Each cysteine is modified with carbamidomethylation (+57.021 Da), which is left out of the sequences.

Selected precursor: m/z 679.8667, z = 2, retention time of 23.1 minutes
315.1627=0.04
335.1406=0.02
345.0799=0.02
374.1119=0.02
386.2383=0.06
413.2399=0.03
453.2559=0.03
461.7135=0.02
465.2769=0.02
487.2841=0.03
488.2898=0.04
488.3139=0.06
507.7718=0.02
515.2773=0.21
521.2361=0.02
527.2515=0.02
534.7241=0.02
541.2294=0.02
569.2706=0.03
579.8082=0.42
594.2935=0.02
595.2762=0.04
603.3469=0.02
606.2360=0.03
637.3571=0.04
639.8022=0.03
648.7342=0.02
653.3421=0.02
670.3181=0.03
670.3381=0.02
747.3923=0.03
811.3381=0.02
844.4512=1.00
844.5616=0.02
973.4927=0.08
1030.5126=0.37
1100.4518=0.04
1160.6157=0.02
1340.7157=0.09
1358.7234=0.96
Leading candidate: SLKGEPGSDVTIR
Reliability: 0.99
Modifications: none | Calculated mass: 1357.7201 Da | Error: -1.0 ppm | Explained intensity: 80% | Backbone bonds with an ion: 7 of 12 | Measured neutral mass: 1357.719 Da | Residues the ladder does not order: S1-L2, G7-S8, V10-R13
Marked peaks:
mz,ion
488.3139,y4
603.3469,y5
747.3923,y7
844.4512,y8
973.4927,y9
1030.5126,y10
579.8082,y11++
386.2383,b4
515.2773,b5
487.2841,a5
1358.7234,prec
315.1627,internal KGE

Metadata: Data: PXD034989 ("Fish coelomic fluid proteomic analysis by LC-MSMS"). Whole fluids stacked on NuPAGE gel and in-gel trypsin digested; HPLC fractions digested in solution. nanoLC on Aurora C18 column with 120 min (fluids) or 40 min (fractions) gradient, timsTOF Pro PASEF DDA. Protease used: trypsin. The mass spectrometer was timsTOF Pro.